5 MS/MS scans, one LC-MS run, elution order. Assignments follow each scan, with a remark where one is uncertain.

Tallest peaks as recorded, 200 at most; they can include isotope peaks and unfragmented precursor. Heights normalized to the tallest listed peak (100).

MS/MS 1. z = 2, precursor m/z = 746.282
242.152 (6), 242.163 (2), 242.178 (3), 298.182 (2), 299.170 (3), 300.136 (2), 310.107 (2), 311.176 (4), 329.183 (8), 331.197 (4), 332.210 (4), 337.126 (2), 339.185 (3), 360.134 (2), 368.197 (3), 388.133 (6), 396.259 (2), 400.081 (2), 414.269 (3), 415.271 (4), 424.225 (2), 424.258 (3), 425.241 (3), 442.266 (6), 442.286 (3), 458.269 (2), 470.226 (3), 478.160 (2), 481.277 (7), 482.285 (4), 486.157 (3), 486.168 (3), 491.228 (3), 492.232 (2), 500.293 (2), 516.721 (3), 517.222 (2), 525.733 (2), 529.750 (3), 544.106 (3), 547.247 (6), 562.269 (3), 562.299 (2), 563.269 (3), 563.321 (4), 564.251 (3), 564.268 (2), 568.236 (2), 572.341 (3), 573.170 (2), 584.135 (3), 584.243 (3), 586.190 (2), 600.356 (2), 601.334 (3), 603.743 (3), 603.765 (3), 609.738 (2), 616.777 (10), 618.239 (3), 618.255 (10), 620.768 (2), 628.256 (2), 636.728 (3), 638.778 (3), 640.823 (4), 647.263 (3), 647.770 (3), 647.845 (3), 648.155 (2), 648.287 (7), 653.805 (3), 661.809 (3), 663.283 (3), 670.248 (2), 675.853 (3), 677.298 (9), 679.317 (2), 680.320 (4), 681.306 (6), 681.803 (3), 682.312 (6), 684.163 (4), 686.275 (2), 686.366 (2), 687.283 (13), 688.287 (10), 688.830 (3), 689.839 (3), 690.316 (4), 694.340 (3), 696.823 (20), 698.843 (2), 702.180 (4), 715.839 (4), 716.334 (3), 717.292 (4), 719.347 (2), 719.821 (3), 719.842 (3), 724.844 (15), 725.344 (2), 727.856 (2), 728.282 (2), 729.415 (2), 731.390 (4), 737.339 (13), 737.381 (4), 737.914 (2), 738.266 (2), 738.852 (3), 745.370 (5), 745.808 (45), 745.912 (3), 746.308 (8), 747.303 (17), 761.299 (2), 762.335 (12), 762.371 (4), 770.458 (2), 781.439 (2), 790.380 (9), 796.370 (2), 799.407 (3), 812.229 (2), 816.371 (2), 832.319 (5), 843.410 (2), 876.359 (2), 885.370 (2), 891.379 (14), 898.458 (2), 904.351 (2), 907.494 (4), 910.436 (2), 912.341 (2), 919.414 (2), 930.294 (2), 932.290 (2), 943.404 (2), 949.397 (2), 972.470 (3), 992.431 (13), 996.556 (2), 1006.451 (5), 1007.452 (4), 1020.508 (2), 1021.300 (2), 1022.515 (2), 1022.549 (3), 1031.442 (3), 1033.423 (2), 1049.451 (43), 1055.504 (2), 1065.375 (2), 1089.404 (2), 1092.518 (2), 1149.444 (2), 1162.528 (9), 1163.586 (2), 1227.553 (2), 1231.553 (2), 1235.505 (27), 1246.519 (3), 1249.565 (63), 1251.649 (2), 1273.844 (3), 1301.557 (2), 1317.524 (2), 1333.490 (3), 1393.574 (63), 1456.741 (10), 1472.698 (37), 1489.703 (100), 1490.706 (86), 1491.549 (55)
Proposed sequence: TGS(+79.97)C(+57.02)SELDAC(+57.02)PSK
Confidence in the match: fairly high
Share of listed intensity explained: 14% | Protein: Kinesin-like protein KIF13A (KIF13A, Q9H1H9) | Residues whose order the peaks leave open: T1-G2, S3-C4, P11-K13
Fragment annotation: p = 1491.55, y11-H3PO4 = 1235.51, y11-H3PO4^2 = 618.26, y6 = 677.30, y7 = 790.38, b4-H3PO4 = 388.13, y9 = 1006.45, b8-H3PO4 = 832.32, b6-H2O = 684.16, y3 = 331.20, b7-H3PO4 = 717.29, y9+i = 1007.45, b6 = 702.18, y11 = 1333.49, y4 = 491.23, y5 = 562.27, y8 = 919.41, b8 = 930.29, y10-NH3 = 1149.44

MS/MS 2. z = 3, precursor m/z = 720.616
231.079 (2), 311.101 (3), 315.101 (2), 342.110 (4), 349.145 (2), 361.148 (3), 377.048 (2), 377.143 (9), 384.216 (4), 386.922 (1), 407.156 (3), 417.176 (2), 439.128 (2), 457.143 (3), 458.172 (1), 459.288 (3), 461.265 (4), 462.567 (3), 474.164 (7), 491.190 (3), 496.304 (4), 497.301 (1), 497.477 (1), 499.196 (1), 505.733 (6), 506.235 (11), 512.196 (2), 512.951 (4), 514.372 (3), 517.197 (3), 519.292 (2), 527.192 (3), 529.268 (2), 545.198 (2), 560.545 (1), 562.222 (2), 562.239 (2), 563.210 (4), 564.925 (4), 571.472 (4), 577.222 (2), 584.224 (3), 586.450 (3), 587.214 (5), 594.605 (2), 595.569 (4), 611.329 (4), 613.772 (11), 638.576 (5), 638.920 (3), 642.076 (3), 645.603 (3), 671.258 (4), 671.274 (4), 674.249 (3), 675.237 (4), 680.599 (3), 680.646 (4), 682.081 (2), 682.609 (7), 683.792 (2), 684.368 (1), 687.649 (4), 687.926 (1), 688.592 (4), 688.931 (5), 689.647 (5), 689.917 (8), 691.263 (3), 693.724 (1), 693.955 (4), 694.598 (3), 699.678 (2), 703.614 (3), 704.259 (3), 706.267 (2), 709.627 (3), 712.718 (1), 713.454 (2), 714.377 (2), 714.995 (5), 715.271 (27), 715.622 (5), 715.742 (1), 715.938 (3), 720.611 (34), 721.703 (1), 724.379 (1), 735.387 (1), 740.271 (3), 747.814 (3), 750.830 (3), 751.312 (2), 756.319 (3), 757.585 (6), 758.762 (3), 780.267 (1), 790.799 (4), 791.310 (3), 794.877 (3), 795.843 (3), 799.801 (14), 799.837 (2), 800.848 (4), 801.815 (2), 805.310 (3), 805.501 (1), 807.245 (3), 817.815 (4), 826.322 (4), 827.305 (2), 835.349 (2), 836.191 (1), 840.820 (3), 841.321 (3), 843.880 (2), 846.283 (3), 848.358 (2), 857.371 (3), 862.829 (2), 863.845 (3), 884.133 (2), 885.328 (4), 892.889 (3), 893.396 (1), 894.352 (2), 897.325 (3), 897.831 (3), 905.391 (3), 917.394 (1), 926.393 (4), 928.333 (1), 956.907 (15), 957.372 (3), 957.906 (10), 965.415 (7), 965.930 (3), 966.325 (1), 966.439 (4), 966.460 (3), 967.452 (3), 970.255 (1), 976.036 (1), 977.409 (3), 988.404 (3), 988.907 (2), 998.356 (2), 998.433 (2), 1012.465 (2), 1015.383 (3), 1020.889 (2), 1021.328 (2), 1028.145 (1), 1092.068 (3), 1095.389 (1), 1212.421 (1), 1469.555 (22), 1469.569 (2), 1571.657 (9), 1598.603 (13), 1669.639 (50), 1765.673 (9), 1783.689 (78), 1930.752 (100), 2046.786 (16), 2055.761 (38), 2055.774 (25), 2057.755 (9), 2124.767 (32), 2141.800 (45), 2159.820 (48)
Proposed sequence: NDFNAEY(+79.97)SEY(+79.97)RDLHAR
Confidence in the match: high
Share of listed intensity explained: 42% | Protein: RNA polymerase II elongation factor ELL (ELL, P55199) | Residues whose order the peaks leave open: N1-D2, L13-R16
Fragment annotation: y14 = 1930.75, y13 = 1783.69, y12 = 1669.64, p = 2159.82, p^3 = 720.61, y10 = 1469.56, y11^2 = 799.80, y11 = 1598.60, y9^2 = 613.77, b3 = 377.14, y13-H2O = 1765.67, b4-NH3 = 474.16, y7^2 = 505.73, y6^2 = 384.22, y12-H2O^2 = 826.32, y5 = 611.33, y11-H2O^2 = 790.80, y4 = 496.30, y14-NH3^2 = 957.37, b6-NH3 = 674.25, b4 = 491.19, b6 = 691.26, b5-NH3 = 545.20, b5 = 562.22, a3 = 349.15, b8 = 1021.33

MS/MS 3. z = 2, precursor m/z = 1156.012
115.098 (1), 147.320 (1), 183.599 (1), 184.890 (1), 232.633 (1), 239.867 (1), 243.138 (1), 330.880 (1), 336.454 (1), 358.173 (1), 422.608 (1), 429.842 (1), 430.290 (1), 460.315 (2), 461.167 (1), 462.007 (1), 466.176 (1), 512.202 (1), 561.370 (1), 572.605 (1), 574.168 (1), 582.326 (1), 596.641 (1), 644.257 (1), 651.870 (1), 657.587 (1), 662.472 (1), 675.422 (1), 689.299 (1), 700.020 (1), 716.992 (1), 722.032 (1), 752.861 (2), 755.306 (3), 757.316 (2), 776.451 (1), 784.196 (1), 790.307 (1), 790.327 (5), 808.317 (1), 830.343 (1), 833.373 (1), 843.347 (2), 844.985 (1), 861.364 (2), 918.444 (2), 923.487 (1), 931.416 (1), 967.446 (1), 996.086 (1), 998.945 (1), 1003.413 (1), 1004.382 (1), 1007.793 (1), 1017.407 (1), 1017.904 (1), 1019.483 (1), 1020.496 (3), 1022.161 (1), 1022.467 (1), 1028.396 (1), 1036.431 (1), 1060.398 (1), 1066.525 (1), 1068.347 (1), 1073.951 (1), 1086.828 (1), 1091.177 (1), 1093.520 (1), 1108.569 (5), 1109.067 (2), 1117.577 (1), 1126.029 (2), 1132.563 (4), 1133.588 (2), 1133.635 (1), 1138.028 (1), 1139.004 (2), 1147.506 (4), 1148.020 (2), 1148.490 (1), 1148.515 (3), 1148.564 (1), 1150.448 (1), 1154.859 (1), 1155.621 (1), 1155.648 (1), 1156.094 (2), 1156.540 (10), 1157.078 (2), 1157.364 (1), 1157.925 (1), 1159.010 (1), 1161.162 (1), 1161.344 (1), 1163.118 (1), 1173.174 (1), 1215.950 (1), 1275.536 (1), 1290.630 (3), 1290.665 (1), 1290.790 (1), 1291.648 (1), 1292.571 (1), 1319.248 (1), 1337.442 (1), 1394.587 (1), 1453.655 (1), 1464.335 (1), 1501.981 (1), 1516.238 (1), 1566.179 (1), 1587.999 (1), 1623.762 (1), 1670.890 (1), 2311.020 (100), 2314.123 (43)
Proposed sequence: TSEDQQTAC(+57.02)GTIY(+79.97)SQTLSIK
Confidence in the match: fairly high
Share of listed intensity explained: 49% | Protein: Mitotic checkpoint serine/threonine-protein kinase BUB1 beta (BUB1B, O60566) | Residues whose order the peaks leave open: T1-T7, G10-T11, S14-Q15, L17-K20
Fragment annotation: p = 2311.02, b7 = 790.33, p-NH3^2 = 1147.51, y9 = 1132.56, y11 = 1290.63, b8 = 861.36, b8-H2O = 843.35, y4 = 460.32, y5 = 561.37, y7 = 776.45, y8 = 1019.48, y16-NH3^2 = 931.42, b12-NH3 = 1275.54, b10-H2O = 1060.40, b9-NH3 = 1004.38, b12 = 1292.57

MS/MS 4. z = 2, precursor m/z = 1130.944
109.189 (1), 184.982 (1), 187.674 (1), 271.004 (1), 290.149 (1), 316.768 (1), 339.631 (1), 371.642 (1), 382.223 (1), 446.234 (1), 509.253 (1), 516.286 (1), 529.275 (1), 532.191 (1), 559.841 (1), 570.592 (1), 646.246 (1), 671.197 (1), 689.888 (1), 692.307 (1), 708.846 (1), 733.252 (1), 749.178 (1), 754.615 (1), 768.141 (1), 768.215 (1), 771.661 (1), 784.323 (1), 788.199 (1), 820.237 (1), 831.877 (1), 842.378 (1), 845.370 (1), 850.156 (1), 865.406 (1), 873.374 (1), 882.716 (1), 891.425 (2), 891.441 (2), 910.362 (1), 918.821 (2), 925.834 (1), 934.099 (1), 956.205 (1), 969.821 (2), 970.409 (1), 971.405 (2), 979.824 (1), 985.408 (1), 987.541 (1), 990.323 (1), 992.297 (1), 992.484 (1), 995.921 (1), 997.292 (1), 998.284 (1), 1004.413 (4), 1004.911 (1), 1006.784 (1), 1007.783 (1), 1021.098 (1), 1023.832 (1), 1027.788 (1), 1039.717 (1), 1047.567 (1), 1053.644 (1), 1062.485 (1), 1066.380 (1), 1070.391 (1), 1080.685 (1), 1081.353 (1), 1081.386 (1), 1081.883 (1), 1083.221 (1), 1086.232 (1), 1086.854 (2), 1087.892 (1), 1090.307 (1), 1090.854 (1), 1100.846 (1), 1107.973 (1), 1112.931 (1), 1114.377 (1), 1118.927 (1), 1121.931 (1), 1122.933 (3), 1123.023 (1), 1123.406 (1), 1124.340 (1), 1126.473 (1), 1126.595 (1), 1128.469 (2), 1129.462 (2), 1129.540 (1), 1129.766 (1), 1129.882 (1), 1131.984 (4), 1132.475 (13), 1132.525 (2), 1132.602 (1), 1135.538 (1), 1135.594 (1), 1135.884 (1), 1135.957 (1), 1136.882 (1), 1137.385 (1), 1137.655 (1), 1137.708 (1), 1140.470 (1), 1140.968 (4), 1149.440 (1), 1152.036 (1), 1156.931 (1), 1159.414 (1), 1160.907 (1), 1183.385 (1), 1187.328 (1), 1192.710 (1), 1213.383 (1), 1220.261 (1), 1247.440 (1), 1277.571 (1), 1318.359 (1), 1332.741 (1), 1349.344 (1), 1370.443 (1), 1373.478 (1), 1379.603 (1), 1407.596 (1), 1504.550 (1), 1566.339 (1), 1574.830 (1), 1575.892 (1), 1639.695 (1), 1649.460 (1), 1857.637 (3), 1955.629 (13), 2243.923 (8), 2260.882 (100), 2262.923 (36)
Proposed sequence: MGMGNNY(+79.97)SGGYGTPDGLGGYGR
Confidence in the match: very low
Other candidates: MGMGNNYSGGYGT(+79.97)PDGLGGYGR (very low); MGMGNNYS(+79.97)GGYGTPDGLGGYGR (very low)
Positional isomers that this scan does not fully resolve.
Fragment annotation (best match): p = 2260.88, y19^2 = 971.41, y9 = 891.43, b9 = 992.30, b13 = 1370.44, y5 = 509.25, y10 = 992.48, p-H2O^2 = 1121.93

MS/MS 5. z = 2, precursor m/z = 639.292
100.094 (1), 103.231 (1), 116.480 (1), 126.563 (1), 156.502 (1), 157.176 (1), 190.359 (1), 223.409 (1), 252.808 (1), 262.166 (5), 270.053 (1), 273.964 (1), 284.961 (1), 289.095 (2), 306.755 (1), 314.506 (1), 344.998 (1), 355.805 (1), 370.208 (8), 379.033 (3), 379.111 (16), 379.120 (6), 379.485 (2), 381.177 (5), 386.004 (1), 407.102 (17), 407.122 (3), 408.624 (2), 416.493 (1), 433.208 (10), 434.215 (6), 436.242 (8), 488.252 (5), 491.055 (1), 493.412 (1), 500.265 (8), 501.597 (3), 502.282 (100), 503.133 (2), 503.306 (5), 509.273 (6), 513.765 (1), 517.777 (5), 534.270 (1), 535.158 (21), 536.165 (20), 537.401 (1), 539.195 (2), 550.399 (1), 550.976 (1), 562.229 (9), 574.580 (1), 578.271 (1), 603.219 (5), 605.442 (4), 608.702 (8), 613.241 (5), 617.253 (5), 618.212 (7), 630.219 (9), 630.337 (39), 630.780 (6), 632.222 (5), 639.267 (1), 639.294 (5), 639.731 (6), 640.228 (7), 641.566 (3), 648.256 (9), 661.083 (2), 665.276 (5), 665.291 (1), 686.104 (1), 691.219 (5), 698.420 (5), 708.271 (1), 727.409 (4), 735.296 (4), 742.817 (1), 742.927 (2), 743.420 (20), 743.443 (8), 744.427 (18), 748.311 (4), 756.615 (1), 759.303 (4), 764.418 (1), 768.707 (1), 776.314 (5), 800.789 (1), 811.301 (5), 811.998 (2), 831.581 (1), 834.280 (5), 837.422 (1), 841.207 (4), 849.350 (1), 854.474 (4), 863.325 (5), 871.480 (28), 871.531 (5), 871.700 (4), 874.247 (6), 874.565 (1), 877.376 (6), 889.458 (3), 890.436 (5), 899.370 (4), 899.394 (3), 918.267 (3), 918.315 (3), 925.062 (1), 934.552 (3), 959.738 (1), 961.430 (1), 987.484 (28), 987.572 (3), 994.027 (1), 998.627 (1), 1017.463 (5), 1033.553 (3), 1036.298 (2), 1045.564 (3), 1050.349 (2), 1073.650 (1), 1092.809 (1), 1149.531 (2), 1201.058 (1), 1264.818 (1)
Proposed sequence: Y(+79.97)YQLQPMVR
Confidence in the match: medium
Other candidates: YY(+79.97)QLQPMVR (very low)
Positional isomers that this scan does not fully resolve.
Protein: BTB/POZ domain-containing protein KCTD15 (KCTD15, Q96SI1)
Fragment annotation (best match): y4 = 502.28, y5 = 630.34, y7 = 871.48, b3 = 535.16, y6 = 743.42, y6+i = 744.43, b2 = 407.10, a2 = 379.11, b4-H2O = 630.22, y7^2 = 436.24, internal QLQ = 370.21, y8-NH3^2 = 509.27, p-NH3^2 = 630.78, y8^2 = 517.78, b5 = 776.31, p^2 = 639.29

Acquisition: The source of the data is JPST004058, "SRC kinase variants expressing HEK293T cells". The sample material stems from Homo sapiens. Sample details: strain: HEK293T; material: cell lysate; extract: TiO2 phosphopeptide enrichment. Proteins were proteolysed with trypsin.